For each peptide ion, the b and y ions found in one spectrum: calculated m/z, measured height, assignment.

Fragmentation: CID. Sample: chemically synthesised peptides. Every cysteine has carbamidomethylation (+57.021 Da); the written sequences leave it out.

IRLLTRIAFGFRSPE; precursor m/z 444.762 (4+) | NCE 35
{148.060, 1.6} y1, {192.142, 0.1} b3^2+, {245.113, 95.8} y2, {248.684, 0.7} b4^2+, {251.841, 1.7} b6^3+, {270.192, 1.4} b2, {289.536, 2.2} b7^3+, {299.208, 1.6} b5^2+
{313.215, 51.9} b8^3+, {318.161, 5.8} y5^2+, {332.145, 17.2} y3, {346.672, 9.1} y6^2+, {362.238, 4.6} b9^3+, {377.258, 1.2} b6^2+, {381.245, 12.2} b10^3+, {383.277, 1.8} b3
{393.880, 2.5} y10^3+, {420.206, 2.8} y7^2+, {427.563, 100.0} y11^3+, {430.268, 13.3} b11^3+, {455.725, 0.7} y8^2+, {465.258, 0.3} y12^3+, {469.319, 42.1} b8^2+, {482.302, 37.7} b12^3+
{488.246, 10.0} y4, {496.361, 0.9} b4, {502.952, 1.5} y13^3+, {511.312, 42.9} b13^3+, {542.853, 48.6} b9^2+, {571.364, 35.5} b10^2+, {590.317, 0.9} y10^2+, {635.315, 4.8} y5
{644.898, 2.4} b11^2+, {692.336, 4.7} y6, {697.383, 0.1} y12^2+, {753.509, 0.1} b6, {831.976, 0.1} y14^2+, {839.405, 0.2} y7, {866.593, 0.1} b7

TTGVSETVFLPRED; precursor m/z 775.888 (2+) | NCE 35
{260.124, 0.3} b3, {263.087, 0.1} y2, {359.193, 1.9} b4, {419.188, 1.9} y3, {438.235, 0.2} y7^2+, {446.225, 0.6} b5, {488.759, 0.1} y8^2+, {516.241, 100.0} y4
{553.280, 0.2} y9^2+, {575.267, 1.5} b6, {629.325, 32.8} y5, {644.848, 2.7} b12^2+, {646.330, 0.5} y11^2+, {674.841, 1.7} y12^2+, {676.315, 2.6} b7, {709.370, 6.0} b13^2+
{776.394, 0.1} y6, {875.462, 9.6} y7, {922.452, 8.6} b9, {976.510, 10.3} y8, {1035.536, 26.0} b10, {1105.552, 3.6} y9, {1132.589, 0.8} b11, {1192.584, 12.6} y10
{1288.690, 1.3} b12, {1291.653, 0.6} y11, {1348.674, 2.2} y12, {1417.732, 0.1} b13, {1449.722, 0.1} y13

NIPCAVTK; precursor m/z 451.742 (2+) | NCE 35
{147.113, 2.5} y1, {228.134, 28.9} b2, {248.160, 0.5} y2, {325.187, 0.8} b3, {338.178, 10.6} y6^2+, {347.229, 0.3} y3, {418.266, 0.7} y4, {485.218, 0.5} b4
{556.255, 0.1} b5, {578.297, 0.2} y5, {655.323, 2.4} b6, {675.349, 100.0} y6, {756.371, 2.4} b7, {788.433, 0.2} y7

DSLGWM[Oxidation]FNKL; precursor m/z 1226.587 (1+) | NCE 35
{373.172, 0.7} b4, {374.240, 0.7} y3, {521.308, 6.7} y4, {559.251, 3.5} b5, {668.344, 12.6} y5, {706.286, 8.8} b6, {853.355, 11.6} b7, {854.423, 6.8} y6
{911.444, 15.6} y7, {967.398, 12.1} b8, {1024.528, 12.2} y8, {1095.493, 35.9} b9, {1111.560, 100.0} y9

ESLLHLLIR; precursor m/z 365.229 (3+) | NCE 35
{144.605, 0.4} y2^2+, {175.119, 0.6} y1, {201.147, 0.7} y3^2+, {217.082, 0.2} b2, {257.689, 1.8} y4^2+, {288.203, 35.1} y2, {290.658, 0.5} b5^2+, {326.219, 79.7} y5^2+
{330.166, 0.2} b3, {347.200, 1.8} b6^2+, {382.761, 100.0} y6^2+, {401.287, 4.9} y3, {403.742, 0.1} b7^2+, {439.303, 15.2} y7^2+, {443.250, 0.1} b4, {460.284, 0.1} b8^2+
{482.819, 1.2} y8^2+, {514.371, 1.5} y4, {580.309, 0.1} b5, {651.430, 0.1} y5

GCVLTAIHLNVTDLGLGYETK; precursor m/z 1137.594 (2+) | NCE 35
{430.212, 3.6} b4, {531.260, 1.7} b5, {540.266, 5.5} y4, {540.287, 5.5} b10^2+, {597.288, 18.8} y5, {598.314, 3.0} y11^2+, {602.297, 7.6} b6, {640.345, 3.2} b12^2+
{655.335, 0.7} y12^2+, {697.858, 13.4} b13^2+, {710.372, 8.1} y6, {715.381, 8.1} b7, {754.401, 2.8} b14^2+, {767.393, 35.8} y7, {780.407, 9.7} y14^2+, {852.440, 29.2} b8
{872.467, 8.3} y16^2+, {880.477, 72.6} y8, {965.524, 42.8} b9, {979.533, 6.6} y18^2+, {995.504, 16.1} y9, {1079.567, 21.7} b10, {1096.552, 29.4} y10, {1109.083, 3.5} y20^2+
{1178.635, 29.6} b11, {1195.620, 19.6} y11, {1279.683, 7.2} b12, {1309.663, 63.2} y12, {1394.710, 47.5} b13, {1422.747, 52.1} y13, {1507.794, 34.0} b14, {1559.806, 100.0} y14
{1564.815, 8.3} b15, {1672.891, 33.9} y15, {1677.899, 22.6} b16, {1734.921, 4.6} b17, {1743.928, 9.1} y16, {1897.984, 4.5} b18, {1958.059, 2.7} y18

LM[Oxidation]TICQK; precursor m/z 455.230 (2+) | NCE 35
{147.113, 11.3} y1, {261.127, 41.7} b2, {275.171, 7.4} y2, {325.171, 9.6} y5^2+, {362.174, 15.9} b3, {398.688, 52.5} y6^2+, {435.202, 19.4} y3, {475.258, 5.3} b4
{548.286, 17.6} y4, {635.289, 8.5} b5, {649.334, 100.0} y5, {763.348, 22.3} b6, {796.369, 8.7} y6

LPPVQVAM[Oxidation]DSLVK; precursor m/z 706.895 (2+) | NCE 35
{211.144, 2.5} b2, {246.181, 0.9} y2, {308.197, 1.0} b3, {354.683, 0.1} y6^2+, {359.265, 0.5} y3, {390.202, 0.1} y7^2+, {407.265, 3.6} b4, {446.297, 5.7} y4
{535.324, 4.3} b5, {553.300, 0.3} y10^2+, {561.324, 1.6} y5, {634.392, 7.5} b6, {650.352, 100.0} y12^2+, {705.429, 0.1} b7, {708.360, 0.1} y6, {779.397, 12.0} y7
{852.465, 0.9} b8, {878.465, 10.2} y8, {967.492, 4.4} b9, {1006.524, 11.2} y9, {1054.524, 1.3} b10, {1105.592, 2.5} y10, {1167.608, 2.2} b11, {1202.645, 42.6} y11
{1266.676, 3.8} b12, {1299.698, 0.4} y12

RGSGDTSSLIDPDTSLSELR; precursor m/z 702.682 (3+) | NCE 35
{209.126, 0.1} y3^2+, {214.130, 0.4} b2, {237.109, 0.1} b5^2+, {287.633, 0.5} b6^2+, {288.203, 10.6} y2, {301.162, 0.4} b3, {309.184, 0.2} y5^2+, {331.149, 0.4} b7^2+
{358.183, 1.1} b4, {374.665, 1.3} b8^2+, {403.224, 0.7} y7^2+, {417.246, 17.8} y3, {431.207, 28.7} b9^2+, {460.738, 1.8} y8^2+, {473.210, 7.6} b5, {487.749, 51.1} b10^2+
{504.278, 32.7} y4, {509.264, 100.0} y9^2+, {545.262, 82.6} b11^2+, {566.778, 46.7} y10^2+, {574.258, 5.6} b6, {593.789, 4.5} b12^2+, {617.362, 14.7} y5, {623.320, 22.0} y11^2+
{651.302, 4.3} b13^2+, {661.290, 7.1} b7, {679.862, 6.2} y12^2+, {723.378, 2.6} y13^2+, {745.342, 10.8} b15^2+, {748.322, 19.6} b8, {801.884, 24.9} b16^2+, {805.441, 10.2} y7
{817.418, 2.5} y15^2+, {845.400, 25.0} b17^2+, {861.406, 82.7} b9, {874.931, 2.0} y16^2+, {903.442, 2.1} y17^2+, {909.921, 20.0} b18^2+, {920.468, 7.5} y8, {946.958, 1.6} y18^2+
{966.463, 25.4} b19^2+, {974.490, 41.3} b10, {975.469, 22.4} y19^2+, {1017.521, 94.4} y9, {1089.517, 60.1} b11, {1132.548, 73.0} y10, {1186.570, 0.2} b12, {1245.632, 9.9} y11
{1301.597, 0.7} b13, {1358.716, 0.4} y12, {1402.645, 0.1} b14, {1445.748, 0.1} y13, {1489.677, 0.1} b15